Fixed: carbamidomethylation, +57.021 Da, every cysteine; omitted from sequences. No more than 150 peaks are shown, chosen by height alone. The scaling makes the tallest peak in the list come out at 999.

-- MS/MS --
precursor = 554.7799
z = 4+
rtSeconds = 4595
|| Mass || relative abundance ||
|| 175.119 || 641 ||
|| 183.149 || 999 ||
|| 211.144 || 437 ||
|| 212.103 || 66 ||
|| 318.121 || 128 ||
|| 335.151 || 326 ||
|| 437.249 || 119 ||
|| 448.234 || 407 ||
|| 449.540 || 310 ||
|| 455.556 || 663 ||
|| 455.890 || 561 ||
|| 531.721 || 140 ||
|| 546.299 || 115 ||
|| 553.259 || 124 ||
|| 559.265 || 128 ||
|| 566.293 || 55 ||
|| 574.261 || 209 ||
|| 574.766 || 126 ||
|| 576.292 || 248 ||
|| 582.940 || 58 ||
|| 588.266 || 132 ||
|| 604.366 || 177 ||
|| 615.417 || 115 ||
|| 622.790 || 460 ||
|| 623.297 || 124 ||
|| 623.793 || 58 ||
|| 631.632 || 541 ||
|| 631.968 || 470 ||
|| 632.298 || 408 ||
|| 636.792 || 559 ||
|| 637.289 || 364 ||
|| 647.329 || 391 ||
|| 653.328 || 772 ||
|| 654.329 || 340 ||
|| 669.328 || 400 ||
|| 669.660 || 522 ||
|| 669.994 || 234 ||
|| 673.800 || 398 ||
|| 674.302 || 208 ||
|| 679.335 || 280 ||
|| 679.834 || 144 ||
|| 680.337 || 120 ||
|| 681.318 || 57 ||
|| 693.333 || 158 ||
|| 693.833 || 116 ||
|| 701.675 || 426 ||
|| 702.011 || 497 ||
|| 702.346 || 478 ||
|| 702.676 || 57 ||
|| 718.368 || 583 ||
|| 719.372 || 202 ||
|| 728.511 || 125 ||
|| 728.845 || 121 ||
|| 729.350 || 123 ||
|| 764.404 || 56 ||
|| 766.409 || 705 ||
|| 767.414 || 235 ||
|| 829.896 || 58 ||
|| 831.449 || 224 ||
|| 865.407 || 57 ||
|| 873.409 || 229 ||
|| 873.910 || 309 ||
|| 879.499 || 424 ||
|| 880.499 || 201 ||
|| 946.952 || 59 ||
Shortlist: {"IPLFSAAGLPHNEIAAQICR with a calcium ion in place of two protons (+37.947 Da) (unlocalised)": "90%"}
Measured neutral mass: 2215.090 Da
Peak labels: 175.119 = y1 +R; 335.151 = y2 +C; 448.234 = y3 +I; 576.292 = y4 +Q; 647.329 = y5 +A; 718.368 = y6 +A; 831.449 = y7 +I; 673.800 = y11++; 449.540 = y11+++; 829.896 = y15++; 873.409 = y16++ +S; 946.952 = y17++ +F; 631.632 = y17+++; 669.328 = y18+++ +L; 701.675 = y19+++ +P; 211.144 = b2 +IP; 693.333 = b13++; 318.121 = y2-NH3; 559.265 = y4-NH3; 183.149 = a2; 631.968 = y17+++ iso1; 632.298 = y17+++ iso2; 669.660 = y18+++ iso1; 669.994 = y18+++ iso2; 674.302 = y11++ iso1; 693.833 = b13++ iso1; 702.011 = y19+++ iso1; 702.346 = y19+++ iso2; 702.676 = y19+++ iso3; 719.372 = y6 iso1; 873.910 = y16++ iso1

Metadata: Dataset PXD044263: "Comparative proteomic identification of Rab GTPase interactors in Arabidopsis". Sample origin: Arabidopsis thaliana. Sample details: strain: Col-0; material: roots; treatment: naphthyl acetic acid; dose: 5 µM; time: 3 days after treatment (17 days growth); medium: 0.3x Murashige and Skoog, 1% sucrose, liquid; extract: anti-GFP co-immunoprecipitation of crosslinked microsomes. Digestion enzyme: trypsin. Measured on Q Exactive.